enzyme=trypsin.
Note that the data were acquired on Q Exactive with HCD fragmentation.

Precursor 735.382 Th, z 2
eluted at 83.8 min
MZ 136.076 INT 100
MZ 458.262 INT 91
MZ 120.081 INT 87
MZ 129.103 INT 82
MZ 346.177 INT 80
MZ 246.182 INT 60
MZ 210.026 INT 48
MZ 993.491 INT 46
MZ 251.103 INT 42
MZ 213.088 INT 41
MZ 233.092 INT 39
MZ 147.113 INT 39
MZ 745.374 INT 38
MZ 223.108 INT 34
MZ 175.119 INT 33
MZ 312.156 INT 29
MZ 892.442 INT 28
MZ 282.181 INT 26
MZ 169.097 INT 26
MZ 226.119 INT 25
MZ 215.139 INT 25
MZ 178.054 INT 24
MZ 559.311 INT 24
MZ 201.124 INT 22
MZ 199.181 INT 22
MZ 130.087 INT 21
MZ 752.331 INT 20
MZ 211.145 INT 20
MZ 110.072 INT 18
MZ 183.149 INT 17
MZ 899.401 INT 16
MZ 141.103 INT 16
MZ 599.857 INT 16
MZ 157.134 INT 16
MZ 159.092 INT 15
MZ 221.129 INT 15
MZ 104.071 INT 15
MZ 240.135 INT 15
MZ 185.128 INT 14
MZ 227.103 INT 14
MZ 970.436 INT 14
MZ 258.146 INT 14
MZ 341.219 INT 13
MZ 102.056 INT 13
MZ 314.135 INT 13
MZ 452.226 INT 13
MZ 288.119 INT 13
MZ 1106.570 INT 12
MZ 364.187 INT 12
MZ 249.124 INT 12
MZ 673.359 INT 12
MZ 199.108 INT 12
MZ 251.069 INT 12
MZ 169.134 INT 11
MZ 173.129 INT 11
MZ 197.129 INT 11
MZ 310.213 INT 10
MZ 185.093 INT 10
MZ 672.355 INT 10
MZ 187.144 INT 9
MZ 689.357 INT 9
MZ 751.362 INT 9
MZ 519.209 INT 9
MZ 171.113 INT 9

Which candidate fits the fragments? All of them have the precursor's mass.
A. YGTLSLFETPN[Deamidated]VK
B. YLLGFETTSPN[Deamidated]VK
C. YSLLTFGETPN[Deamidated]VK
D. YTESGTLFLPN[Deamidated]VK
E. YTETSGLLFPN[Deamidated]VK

C

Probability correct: 99%
Explained peaks: imm. Y = 136.076, y4 = 458.262, imm. F = 120.081, y1-H2O = 129.103, b3-H2O = 346.177, y2 = 246.182, y9 = 993.491, b2 = 251.103, internal PN[Deamidated] = 213.088, b2-H2O = 233.092, y1 = 147.113, y7 = 745.374, a2 = 223.108, internal PN[Deamidated]V = 312.156, y8 = 892.442, internal LT = 215.139, y5 = 559.311, internal SL = 201.124, y1-NH3 = 130.087, internal TF-CO = 221.129, imm. E = 102.056, internal TPN[Deamidated] = 314.135, internal GET = 288.119, y10 = 1106.570, b3 = 364.187, internal TF = 249.124, internal TP = 199.108, internal SL-CO = 173.129, internal LT-H2O = 197.129, internal PN[Deamidated]-CO = 185.093, internal LT-CO = 187.144, internal TP-CO = 171.113